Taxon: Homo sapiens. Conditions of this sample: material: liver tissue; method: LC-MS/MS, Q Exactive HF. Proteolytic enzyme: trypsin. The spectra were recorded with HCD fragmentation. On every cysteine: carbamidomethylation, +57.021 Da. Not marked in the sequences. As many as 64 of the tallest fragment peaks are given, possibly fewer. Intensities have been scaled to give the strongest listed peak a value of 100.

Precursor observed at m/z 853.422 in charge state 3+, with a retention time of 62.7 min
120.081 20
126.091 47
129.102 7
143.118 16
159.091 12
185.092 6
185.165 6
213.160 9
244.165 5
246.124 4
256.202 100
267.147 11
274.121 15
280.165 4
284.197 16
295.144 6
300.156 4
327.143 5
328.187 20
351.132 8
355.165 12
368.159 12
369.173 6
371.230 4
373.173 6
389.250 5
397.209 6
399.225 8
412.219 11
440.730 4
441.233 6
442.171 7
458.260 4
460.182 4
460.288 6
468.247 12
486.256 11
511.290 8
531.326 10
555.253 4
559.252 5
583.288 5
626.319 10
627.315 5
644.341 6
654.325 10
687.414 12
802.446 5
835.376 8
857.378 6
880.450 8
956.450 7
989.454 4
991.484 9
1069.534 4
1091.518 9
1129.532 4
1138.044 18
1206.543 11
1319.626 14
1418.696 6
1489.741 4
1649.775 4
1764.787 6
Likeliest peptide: (ac)-KIPSLNVDCAVLDCEDGVAANKK
Certainty: good, 90%
Next best: K(ac)IPSLNVDCAVLDCEDGVAANKK, speculative, 5%
Localization is not certain.
Modified residues: acetylation on the N-terminus
Chemical formula: C107H180N30O38S2
Theoretical neutral mass: 2557.2516 Da
Protein's organism: Homo sapiens
Order taken from the database: K1-I2, P3-L5, N6-V7, C14-E15, G17-V18, N21-K23
Peak identities (best match): {"256.202": "a2", "328.187": "int(VLD)", "1138.044": "y21^2", "284.197": "b2", "143.118": "a1", "1319.626": "y12", "687.414": "y7", "1206.543": "y11", "412.219": "int(PSLN)", "531.326": "y5", "626.319": "int(PSLNVD)", "1091.518": "y10", "511.290": "int(PSLNV)", "399.225": "int(AVLD)", "129.102": "y1-H2O", "1764.787": "y16", "1418.696": "y13", "460.288": "y4", "802.446": "y8", "389.250": "y3", "1069.534": "b9", "1649.775": "y15", "989.454": "y18^2", "1489.741": "y14", "1129.532": "y21-NH3^2"}